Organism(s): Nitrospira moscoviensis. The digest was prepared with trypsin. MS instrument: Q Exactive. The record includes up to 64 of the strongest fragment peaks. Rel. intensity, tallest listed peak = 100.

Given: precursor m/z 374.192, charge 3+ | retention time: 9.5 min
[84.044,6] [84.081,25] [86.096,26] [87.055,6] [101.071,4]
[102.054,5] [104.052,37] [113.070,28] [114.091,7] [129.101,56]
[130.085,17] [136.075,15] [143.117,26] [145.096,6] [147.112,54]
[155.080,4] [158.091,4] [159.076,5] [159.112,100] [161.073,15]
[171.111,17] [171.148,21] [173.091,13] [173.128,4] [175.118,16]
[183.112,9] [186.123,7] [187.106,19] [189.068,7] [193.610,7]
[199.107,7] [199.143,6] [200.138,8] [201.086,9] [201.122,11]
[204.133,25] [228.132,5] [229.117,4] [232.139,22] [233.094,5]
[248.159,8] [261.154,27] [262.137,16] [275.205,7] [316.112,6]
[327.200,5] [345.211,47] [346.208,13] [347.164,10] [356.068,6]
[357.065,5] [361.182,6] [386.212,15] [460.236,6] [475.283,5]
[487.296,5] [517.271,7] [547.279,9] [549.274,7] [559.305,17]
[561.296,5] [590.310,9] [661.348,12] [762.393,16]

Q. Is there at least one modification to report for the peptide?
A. Modifications to report: none.

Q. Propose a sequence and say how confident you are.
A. VAGMTADEAKK (0.99)

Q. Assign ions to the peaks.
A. 147.112 [y1], 275.205 [y2], 475.283 [y4], 590.310 [y5], 661.348 [y6], 762.393 [y7], 171.111 [b2], 228.132 [b3], 129.101 [y1-H2O], 130.085 [y1-NH3], 143.117 [a2], 200.138 [a3], 316.112 [internal ADE], 84.044 [immonium E-H2O], 84.081 [immonium K-NH3], 102.054 [immonium E], 104.052 [immonium M]

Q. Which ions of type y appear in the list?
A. y1, y2, y4, y5, y6 and y7.

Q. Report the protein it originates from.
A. Ribonuclease Y (rny, A0A0K2GHX4), residues 160 to 170.

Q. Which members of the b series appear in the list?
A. b2 and b3.

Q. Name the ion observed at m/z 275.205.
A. It is y2 at m/z 275.205: the last 2 residues (KK), charge 1+.